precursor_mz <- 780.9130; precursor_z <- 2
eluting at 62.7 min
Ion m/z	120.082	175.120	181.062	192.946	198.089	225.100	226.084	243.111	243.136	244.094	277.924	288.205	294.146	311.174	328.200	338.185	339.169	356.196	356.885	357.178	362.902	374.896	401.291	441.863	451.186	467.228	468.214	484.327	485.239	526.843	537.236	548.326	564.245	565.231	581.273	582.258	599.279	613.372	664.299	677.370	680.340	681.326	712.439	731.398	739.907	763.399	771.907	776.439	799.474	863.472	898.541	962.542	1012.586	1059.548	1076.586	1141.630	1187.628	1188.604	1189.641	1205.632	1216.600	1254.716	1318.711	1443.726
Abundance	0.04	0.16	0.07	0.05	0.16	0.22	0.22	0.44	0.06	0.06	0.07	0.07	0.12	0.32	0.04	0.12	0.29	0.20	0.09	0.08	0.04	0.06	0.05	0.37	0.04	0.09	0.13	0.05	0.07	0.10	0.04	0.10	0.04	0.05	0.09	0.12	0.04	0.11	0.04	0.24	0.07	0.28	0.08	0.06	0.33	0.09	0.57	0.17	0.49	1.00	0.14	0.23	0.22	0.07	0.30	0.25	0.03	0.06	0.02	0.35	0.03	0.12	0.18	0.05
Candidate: QNIENVSVEM[Oxidation]LLR (near certain)
Mods: oxidation on M10
Formula: C65H113N19O23S
Matched intensity: 76%
Bonds covered: 11 of 12
Source protein: F-BAR domain only protein 1 (FCHO1, O14526)
Peak identities:
863.472	y7
771.907	precursor-H2O^2+
799.474	y7-CH4SO
243.111	b2
1205.632	y10
1076.586	y9
339.169	b3-NH3
681.326	b6-NH3
1141.630	y10-CH4SO
677.370	y5
962.542	y8
226.084	b2-NH3
225.100	b2-H2O
1012.586	y9-CH4SO
356.196	b3
1318.711	y11
776.439	y6
175.120	y1
898.541	y8-CH4SO
468.214	b4-NH3
582.258	b5-NH3
338.185	b3-H2O
1254.716	y11-CH4SO
613.372	y5-CH4SO
548.326	y4
467.228	b4-H2O
581.273	b5-H2O
357.178	int(NIE)
712.439	y6-CH4SO
680.340	b6-H2O
485.239	b4
288.205	y2
244.094	int(EN)
1188.604	y10-NH3
243.136	int(IE)
484.327	y4-CH4SO
401.291	y3
599.279	b5
328.200	a3
1187.628	y10-H2O

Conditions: Sampled organism(s): Homo sapiens. Digest: trypsin. Peptide fragmentation: HCD.